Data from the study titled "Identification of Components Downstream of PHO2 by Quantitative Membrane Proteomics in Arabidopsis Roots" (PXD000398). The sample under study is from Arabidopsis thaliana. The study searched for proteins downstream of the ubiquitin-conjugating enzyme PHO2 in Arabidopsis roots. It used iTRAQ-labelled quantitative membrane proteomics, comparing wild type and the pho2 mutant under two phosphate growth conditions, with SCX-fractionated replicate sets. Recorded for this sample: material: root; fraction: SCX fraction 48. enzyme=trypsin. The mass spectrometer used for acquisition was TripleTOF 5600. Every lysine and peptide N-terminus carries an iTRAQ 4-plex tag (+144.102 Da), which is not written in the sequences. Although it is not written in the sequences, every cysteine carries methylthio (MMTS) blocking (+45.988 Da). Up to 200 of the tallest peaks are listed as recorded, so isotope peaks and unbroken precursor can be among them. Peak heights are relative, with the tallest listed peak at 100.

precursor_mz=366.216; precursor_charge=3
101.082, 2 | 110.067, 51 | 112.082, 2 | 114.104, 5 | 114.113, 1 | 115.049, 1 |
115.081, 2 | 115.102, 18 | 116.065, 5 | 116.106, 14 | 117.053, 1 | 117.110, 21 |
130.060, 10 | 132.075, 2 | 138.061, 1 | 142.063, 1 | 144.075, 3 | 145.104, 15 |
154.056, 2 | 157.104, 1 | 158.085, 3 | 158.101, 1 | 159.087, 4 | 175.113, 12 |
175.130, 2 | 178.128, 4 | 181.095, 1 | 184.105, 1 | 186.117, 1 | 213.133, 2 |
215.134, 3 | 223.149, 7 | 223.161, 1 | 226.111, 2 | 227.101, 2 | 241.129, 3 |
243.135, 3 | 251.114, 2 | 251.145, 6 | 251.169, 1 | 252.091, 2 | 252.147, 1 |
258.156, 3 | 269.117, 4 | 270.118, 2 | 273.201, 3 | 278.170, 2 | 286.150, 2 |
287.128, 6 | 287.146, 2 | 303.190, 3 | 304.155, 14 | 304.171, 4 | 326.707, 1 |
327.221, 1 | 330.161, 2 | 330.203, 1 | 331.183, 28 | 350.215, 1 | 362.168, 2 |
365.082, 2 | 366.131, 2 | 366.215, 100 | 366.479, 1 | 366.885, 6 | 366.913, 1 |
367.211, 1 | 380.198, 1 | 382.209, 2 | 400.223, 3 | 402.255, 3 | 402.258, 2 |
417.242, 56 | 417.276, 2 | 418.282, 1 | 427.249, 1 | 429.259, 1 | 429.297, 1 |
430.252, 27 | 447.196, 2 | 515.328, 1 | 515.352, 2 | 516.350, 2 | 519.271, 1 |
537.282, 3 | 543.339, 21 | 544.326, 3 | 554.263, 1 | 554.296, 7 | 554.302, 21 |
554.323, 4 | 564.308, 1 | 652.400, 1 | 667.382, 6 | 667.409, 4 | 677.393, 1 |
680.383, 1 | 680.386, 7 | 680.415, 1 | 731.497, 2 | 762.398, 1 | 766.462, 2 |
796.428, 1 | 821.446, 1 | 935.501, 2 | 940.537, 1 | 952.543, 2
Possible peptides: {"WVIHIER": 0.99}
PTMs: only the fixed ones; Molecular formula: C49[13C]3H81N14[15N]O11; Intensity explained: 60%; Backbone bonds with an ion: 5 of 6; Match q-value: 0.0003; Precursor neutral mass: 1095.626 Da; Order not fixed by the main ion series: E6-R7
Marked peaks: precursor^3 = 366.215, y3 = 417.242, b1 = 331.183, b2 = 430.252, y4 = 554.302, reporter ion = 117.110, b3 = 543.339, reporter ion = 115.102, reporter ion = 116.106, y2 = 304.155, b4 = 680.386, int(IH) = 251.145, y5 = 667.382, y2-NH3 = 287.128, reporter ion = 114.104, a1 = 303.190, y3-NH3 = 400.223, y4-NH3 = 537.282, a3 = 515.352, y6 = 766.462, a2 = 402.258, y2-H2O = 286.150, a4 = 652.400, reporter ion = 114.113, int(VIH) = 350.215, int(IH) isotope = 252.147